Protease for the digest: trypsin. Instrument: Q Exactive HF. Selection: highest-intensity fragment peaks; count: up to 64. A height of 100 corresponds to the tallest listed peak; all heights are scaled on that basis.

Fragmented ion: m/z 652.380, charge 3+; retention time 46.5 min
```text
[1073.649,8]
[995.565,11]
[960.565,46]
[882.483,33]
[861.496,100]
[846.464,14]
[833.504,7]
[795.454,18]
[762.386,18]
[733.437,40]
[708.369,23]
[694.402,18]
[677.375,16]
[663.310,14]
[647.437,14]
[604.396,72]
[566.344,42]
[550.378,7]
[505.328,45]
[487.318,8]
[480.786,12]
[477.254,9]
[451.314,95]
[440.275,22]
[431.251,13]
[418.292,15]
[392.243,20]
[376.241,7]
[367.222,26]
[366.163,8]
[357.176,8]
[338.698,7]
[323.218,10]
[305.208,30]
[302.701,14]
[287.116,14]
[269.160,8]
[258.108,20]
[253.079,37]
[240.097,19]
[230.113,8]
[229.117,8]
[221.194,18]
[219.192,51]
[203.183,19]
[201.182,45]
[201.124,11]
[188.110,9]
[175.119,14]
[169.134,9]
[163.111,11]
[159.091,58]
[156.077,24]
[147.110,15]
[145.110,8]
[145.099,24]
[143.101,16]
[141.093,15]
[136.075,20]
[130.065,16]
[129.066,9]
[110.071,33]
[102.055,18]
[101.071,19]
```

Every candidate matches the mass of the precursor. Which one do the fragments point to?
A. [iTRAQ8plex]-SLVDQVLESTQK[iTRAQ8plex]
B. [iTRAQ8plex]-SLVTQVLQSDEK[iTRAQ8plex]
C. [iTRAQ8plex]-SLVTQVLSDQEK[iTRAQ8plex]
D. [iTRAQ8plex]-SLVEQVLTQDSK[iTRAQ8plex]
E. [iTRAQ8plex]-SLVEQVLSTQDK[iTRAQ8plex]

The answer is [iTRAQ8plex]-SLVEQVLSTQDK[iTRAQ8plex], option E.

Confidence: 0.99
Peak annotations: 451.314 = y1; 566.344 = y2; 694.402 = y3; 795.454 = y4; 882.483 = y5; 995.565 = y6; 392.243 = b1; 505.328 = b2; 604.396 = b3; 733.437 = b4; 861.496 = b5; 960.565 = b6; 1073.649 = b7; 677.375 = y3-NH3; 338.698 = y3-H2O^2; 487.318 = b2-H2O; 833.504 = a5; 201.124 = internal LS; 229.117 = internal VE; 230.113 = internal TQ; 240.097 = internal EQ-H2O; 258.108 = internal EQ; 357.176 = internal VEQ; 101.071 = imm(Q); 102.055 = imm(E)